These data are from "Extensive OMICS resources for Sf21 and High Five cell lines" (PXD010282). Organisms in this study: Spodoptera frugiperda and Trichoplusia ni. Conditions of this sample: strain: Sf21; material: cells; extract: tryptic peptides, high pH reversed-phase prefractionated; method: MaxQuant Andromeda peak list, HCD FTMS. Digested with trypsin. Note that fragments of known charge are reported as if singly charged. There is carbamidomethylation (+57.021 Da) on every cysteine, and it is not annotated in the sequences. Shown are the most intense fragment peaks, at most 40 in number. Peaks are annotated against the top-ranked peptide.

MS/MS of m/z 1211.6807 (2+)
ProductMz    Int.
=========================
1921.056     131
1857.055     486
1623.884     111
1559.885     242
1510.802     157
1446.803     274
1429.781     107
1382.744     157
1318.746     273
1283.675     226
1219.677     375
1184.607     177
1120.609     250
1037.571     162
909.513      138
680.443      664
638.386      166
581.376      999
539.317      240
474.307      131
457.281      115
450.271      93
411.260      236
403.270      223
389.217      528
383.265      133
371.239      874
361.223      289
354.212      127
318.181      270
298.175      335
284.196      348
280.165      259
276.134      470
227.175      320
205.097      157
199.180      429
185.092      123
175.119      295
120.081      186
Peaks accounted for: 581.376 [y5], 371.239 [y3], 680.443 [y6], 389.217 [internal-IGFA], 1857.055 [y17-CH4SO], 276.134 [internal-GFA], 199.180 [a2], 1219.677 [y11-CH4SO], 284.196 [b3], 298.175 [internal-PSL], 227.175 [b2], 175.119 [y1], 1446.803 [y13-CH4SO], 1318.746 [y12-CH4SO], 318.181 [internal-IGF], 280.165 [internal-PSL-H2O], 1120.609 [y10-CH4SO], 1559.885 [y14-CH4SO], 539.317 [internal-PSLLQ], 411.260 [internal-PSLL], 1283.675 [y11], 120.081 [Imm-F], 1184.607 [y10], 638.386 [internal-PSLLQV], 1037.571 [y9], 205.097 [internal-GF], 1382.744 [y12], 1510.802 [y13], 909.513 [y8], 1921.056 [y17], 354.212 [y3-NH3], 185.092 [internal-PS], 1623.884 [y14]
Rank 1: IIGFAPSLLQVVM[Oxidation]QNDVPIPVR (0.99)
PTMs: oxidation on M13; Formula: C111H184N28O30S; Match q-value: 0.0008; Observed mass: 2421.347 Da; Order not shown by the fragments: F4-A5, P6-L8, N15-D16, P18-I19, P20-V21